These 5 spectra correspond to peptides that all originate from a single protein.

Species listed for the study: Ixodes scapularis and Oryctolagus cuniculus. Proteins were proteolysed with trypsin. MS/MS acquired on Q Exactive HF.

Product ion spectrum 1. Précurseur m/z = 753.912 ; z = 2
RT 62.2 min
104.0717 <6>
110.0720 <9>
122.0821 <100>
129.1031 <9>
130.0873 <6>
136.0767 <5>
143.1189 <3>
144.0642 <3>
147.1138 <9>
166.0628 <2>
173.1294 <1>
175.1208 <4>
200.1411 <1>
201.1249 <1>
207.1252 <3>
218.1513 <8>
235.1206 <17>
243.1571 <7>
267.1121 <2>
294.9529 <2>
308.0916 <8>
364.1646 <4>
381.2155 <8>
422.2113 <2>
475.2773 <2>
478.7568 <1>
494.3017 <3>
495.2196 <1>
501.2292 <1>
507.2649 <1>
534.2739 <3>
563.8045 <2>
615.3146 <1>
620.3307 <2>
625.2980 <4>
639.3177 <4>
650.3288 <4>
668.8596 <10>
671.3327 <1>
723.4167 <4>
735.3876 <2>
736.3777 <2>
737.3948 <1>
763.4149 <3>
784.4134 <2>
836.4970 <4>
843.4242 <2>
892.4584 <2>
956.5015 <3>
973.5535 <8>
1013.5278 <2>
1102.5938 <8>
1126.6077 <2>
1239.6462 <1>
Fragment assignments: 147.1138 y1 +K | 218.1513 y2 +A | 381.2155 y3 +Y | 494.3017 y4 +I | 723.4167 y6 +TQ | 836.4970 y7 +L | 973.5535 y8 +H | 1102.5938 y9 +E | 1239.6462 y10 +H | 620.3307 y10++ | 668.8596 y11++ +P | 534.2739 b5 | 671.3327 b6 +H | 784.4134 b7 +L | 1013.5278 b9 +TQ | 507.2649 b9++ | 1126.6077 b10 +I | 563.8045 b10++ | 129.1031 y1-H2O | 130.0873 y1-NH3 | 200.1411 y2-H2O | 201.1249 y2-NH3 | 143.1189 a2 | 364.1646 internal PHE | 110.0720 immonium H | 136.0767 immonium Y
Best match: GLPHEHLTQIYAK (prob. 0.99)

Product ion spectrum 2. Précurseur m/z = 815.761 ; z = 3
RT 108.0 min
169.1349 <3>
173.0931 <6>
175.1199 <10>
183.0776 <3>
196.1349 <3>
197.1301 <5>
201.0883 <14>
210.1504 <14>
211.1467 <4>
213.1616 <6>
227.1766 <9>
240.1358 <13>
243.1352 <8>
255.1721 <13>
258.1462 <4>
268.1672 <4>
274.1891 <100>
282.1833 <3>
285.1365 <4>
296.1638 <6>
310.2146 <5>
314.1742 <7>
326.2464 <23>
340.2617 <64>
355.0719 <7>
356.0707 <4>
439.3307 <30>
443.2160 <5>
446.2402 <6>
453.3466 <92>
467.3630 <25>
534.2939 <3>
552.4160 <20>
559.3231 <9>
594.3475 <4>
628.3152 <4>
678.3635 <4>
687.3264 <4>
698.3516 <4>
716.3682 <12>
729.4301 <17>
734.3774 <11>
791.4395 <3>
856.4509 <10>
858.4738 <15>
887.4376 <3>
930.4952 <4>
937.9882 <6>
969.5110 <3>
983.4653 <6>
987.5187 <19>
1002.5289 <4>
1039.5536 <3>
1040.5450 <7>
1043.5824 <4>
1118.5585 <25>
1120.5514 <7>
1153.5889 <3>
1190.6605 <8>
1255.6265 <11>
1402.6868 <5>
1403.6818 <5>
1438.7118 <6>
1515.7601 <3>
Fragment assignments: 175.1199 y1 +R | 274.1891 y2 +V | 446.2402 y4 +GD | 559.3231 y5 +I | 729.4301 y7 +GI | 858.4738 y8 +E | 987.5187 y9 +E | 1118.5585 y10 +M | 1255.6265 y11 +H | 628.3152 y11++ | 1402.6868 y12 +F | 1515.7601 y13 +L | 856.4509 y15++ +PV | 937.9882 y16++ +Y | 201.0883 b2 +EA | 314.1742 b3 +L | 443.2160 b4 +E | 734.3774 b6 +KY | 930.4952 b8 +PV | 1043.5824 b9 +L | 1190.6605 b10 +F | 887.4376 b15++ | 969.5110 y9-H2O | 183.0776 b2-H2O | 296.1638 b3-H2O | 716.3682 b6-H2O | 173.0931 a2 | 169.1349 internal PV-CO | 197.1301 internal PV | 213.1616 internal VL | 227.1766 internal II | 240.1358 internal EK-H2O | 243.1352 internal LE | 258.1462 internal EK | 285.1365 internal FH | 310.2146 internal PVL | 534.2939 internal LEKY | 594.3475 internal PVLFH | 1403.6818 y12 M+1
Best match: EALEKYPVLFHMEEGIIGDVR (prob. 0.99)

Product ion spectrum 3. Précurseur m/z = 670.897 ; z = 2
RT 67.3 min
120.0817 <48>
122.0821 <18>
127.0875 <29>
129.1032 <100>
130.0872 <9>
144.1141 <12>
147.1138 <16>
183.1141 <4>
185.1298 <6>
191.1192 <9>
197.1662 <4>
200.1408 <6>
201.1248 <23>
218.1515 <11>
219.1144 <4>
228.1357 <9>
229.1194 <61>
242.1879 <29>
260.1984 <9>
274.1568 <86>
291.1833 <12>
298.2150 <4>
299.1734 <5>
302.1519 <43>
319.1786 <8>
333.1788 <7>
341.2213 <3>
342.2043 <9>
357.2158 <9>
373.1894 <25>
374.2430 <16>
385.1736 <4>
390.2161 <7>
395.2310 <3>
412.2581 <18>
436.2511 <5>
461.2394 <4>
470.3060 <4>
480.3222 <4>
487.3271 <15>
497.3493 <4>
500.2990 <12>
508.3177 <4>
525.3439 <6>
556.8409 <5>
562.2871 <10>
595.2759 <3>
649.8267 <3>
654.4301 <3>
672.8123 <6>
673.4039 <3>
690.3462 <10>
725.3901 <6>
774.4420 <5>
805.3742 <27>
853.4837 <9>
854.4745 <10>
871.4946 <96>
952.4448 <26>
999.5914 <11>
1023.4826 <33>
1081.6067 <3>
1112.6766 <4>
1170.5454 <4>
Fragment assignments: 147.1138 y1 +K | 260.1984 y2 +L | 374.2430 y3 +N | 487.3271 y4 +I | 774.4420 y7 +TGE | 871.4946 y8 +P | 436.2511 y8++ | 999.5914 y9 +K | 500.2990 y9++ | 1112.6766 y10 +I | 556.8409 y10++ | 229.1194 b2 +VE | 342.2043 b3 +I | 470.3060 b4 +K | 854.4745 b8 | 1081.6067 b10 +IN | 129.1032 y1-H2O | 130.0872 y1-NH3 | 242.1879 y2-H2O | 357.2158 y3-NH3 | 853.4837 y8-H2O | 201.1248 a2 | 341.2213 internal INL | 385.1736 internal PTGE
Best match: VEIKPTGEINLK (prob. 0.99)

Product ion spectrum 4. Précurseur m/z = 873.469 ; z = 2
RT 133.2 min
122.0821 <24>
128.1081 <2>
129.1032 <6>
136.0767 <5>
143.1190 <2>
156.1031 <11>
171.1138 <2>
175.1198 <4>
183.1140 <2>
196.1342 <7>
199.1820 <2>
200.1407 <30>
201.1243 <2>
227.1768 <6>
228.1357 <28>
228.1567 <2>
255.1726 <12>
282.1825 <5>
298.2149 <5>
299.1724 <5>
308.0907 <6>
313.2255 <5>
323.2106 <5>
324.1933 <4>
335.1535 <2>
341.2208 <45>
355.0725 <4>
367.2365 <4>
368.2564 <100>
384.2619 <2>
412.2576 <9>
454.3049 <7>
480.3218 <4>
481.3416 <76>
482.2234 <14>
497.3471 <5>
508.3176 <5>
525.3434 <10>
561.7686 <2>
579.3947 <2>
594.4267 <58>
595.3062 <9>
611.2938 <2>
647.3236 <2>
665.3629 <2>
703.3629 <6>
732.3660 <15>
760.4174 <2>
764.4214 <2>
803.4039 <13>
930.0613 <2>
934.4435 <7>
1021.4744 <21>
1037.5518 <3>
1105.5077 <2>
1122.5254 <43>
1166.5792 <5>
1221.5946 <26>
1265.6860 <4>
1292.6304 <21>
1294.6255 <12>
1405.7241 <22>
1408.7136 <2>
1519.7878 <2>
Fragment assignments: 175.1198 y1 +R | 335.1535 y2 +C[Carbamidomethyl] | 482.2234 y3 +F | 595.3062 y4 +I | 732.3660 y5 +H | 803.4039 y6 +A | 934.4435 y7 +M | 1021.4744 y8 +S | 1122.5254 y9 +T | 561.7686 y9++ | 1221.5946 y10 +V | 1292.6304 y11 +A | 1405.7241 y12 +L | 703.3629 y12++ | 228.1357 b2 +NL | 341.2208 b3 +I | 454.3049 b4 +L | 525.3434 b5 +A | 1105.5077 y9-NH3 | 323.2106 b3-H2O | 324.1933 b3-NH3 | 508.3176 b5-NH3 | 200.1407 a2 | 313.2255 a3 | 497.3471 a5 | 143.1190 internal AV-CO | 171.1138 internal AV | 183.1140 internal VT-H2O | 199.1820 internal LI-CO | 201.1243 internal VT | 227.1768 internal LI | 298.2149 internal ILA
Best match: NLILAVTSMAHIFC[Carbamidomethyl]R (prob. 0.99)

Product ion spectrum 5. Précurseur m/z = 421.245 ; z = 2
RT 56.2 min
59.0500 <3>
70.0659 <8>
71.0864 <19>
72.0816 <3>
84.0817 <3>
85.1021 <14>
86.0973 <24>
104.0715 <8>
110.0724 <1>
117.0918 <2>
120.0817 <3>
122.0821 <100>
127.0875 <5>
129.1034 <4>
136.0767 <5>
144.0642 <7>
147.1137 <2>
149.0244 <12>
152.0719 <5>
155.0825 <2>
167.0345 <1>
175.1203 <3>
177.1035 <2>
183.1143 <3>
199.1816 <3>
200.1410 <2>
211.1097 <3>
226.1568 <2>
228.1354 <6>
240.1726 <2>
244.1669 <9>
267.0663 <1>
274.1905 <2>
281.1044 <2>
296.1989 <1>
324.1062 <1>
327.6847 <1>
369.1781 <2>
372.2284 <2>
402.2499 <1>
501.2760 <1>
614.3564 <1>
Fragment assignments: 147.1137 y1 +K | 244.1669 y2 +P | 372.2284 y4 +GA | 501.2760 y5 +E | 614.3564 y6 +L | 228.1354 b2 +LN | 129.1034 y1-H2O | 226.1568 y2-H2O | 211.1097 b2-NH3 | 200.1410 a2 | 70.0659 immonium P | 84.0817 immonium K-NH3 | 86.0973 immonium L/I
Best match: LNLEGAPK (prob. 0.98)

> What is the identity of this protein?
Vitellogenin domain-containing protein (IscW_ISCW004526, B7PH02, Ixodes scapularis).

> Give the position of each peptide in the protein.
EALEKYPVLFHMEEGIIGDVR (3-23), GLPHEHLTQIYAK (231-243), NLILAVTSMAHIFCR (321-335), LNLEGAPK (709-716), VEIKPTGEINLK (763-774).

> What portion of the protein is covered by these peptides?
Together they cover 69 out of 788 residues (9%).